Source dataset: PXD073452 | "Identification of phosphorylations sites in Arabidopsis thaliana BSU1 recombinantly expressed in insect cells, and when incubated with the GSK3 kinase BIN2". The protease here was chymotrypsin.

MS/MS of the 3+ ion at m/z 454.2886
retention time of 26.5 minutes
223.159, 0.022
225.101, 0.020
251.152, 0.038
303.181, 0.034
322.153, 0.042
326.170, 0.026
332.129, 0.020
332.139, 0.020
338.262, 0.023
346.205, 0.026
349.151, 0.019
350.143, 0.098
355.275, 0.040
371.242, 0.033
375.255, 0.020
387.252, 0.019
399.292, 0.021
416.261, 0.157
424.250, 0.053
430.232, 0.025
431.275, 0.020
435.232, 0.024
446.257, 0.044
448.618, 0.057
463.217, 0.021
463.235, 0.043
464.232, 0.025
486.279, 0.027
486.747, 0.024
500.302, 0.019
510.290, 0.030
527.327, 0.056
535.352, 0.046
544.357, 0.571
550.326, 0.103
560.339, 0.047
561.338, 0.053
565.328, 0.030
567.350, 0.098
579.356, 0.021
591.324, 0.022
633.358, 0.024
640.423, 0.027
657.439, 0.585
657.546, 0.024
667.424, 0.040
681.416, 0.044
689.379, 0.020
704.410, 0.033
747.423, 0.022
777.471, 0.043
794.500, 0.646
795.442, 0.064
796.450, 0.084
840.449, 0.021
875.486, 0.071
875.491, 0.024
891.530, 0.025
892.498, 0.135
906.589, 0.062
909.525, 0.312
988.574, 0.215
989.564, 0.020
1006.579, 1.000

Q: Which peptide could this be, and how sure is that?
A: KLIPDHIKRQL (99%)

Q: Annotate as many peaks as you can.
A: y3 (416.261); y4 (544.357); y5 (657.439); y6 (794.500); y7 (909.525); y8 (1006.579); y9 2+ (560.339); b5 (567.350); b6 (704.410); y4-NH3 (527.327); y6-NH3 (777.471); y7-NH3 (892.498); y7-H2O 2+ (446.257); y8-H2O (988.574); b5-NH3 (550.326); HI internal (251.152); IPD internal (326.170); PDHIK internal (591.324); PDHIKR internal (747.423)

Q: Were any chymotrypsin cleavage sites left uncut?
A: 1 missed: after L2.

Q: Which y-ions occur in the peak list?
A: y3, y4, y5, y6, y7, y8 and y9.